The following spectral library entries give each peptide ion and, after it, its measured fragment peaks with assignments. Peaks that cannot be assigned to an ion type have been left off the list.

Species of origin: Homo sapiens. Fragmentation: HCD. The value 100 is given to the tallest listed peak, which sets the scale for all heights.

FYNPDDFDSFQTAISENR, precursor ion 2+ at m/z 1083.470
120.081 83 immonium F
136.075 68 immonium Y
175.119 26 y1
212.102 12 internal-NP
213.087 13 internal-PD
235.107 6 internal-SF
278.113 21 internal-YN
283.143 92 a2
289.161 27 y2
311.139 63 b2
328.114 30 internal-PDD
425.181 25 b3
475.182 6 internal-PDDF
505.235 100 y4
590.207 31 internal-PDDFD
618.318 25 y5
689.357 35 y6
790.403 47 y7
918.458 44 y8
1152.561 55 y10
1267.589 44 y11
1414.655 25 y12
1529.691 22 y13
1741.764 61 y15
Confidence: 0.99

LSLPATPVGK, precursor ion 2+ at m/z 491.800
129.102 21 y1-18
130.086 7 y1-17
141.102 4 internal-PA-28
147.113 11 y1
169.097 6 internal-PA
169.133 7 internal-PV-28
173.129 19 a2
183.113 9 b2-18
186.124 3 y2-18
197.128 6 internal-PV
201.123 21 b2
204.134 10 y2
254.150 6 internal-PVG
270.146 7 internal-PAT
296.197 17 b3-18
326.195 7 y7-18^2
335.200 56 y7^2
382.245 3 y4-18
391.741 6 y8^2
400.255 47 y4
466.265 4 internal-PATPV
483.291 4 prec-17^2
501.304 17 y5
572.342 13 y6
651.384 9 y7-18
669.392 100 y7
782.478 10 y8
869.506 7 y9
Confidence: 0.99

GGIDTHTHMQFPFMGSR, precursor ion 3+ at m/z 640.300
110.072 31 immonium H
120.082 30 immonium F
175.120 21 y1
319.175 27 y3
347.673 21 y6^2
450.215 35 y4
597.283 27 y5
619.297 14 y10^2
694.337 100 y6
788.872 16 y13^2
841.403 32 y7
846.381 19 y14^2
931.428 11 y16^2
959.945 40 prec^2
969.473 14 y8
1100.510 12 y9
Confidence: 0.99

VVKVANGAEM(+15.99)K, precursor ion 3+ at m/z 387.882
102.055 6 immonium E
129.102 100 y1-18
130.086 5 y1-17
147.113 6 y1
171.149 26 a2
199.144 5 b2
230.150 6 y2-64
294.148 10 y2
327.239 6 b3
405.181 9 y3-18
423.190 5 y3
450.251 7 y9-64^2
473.739 4 y9-17^2
482.251 17 y9^2
487.249 8 y5-64
531.784 10 y10^2
551.248 9 y5
665.291 4 y6
672.330 10 y7-64
719.301 5 y7-17
736.329 16 y7
771.397 14 y8-64
818.368 5 y8-17
835.399 18 y8
Confidence: 0.99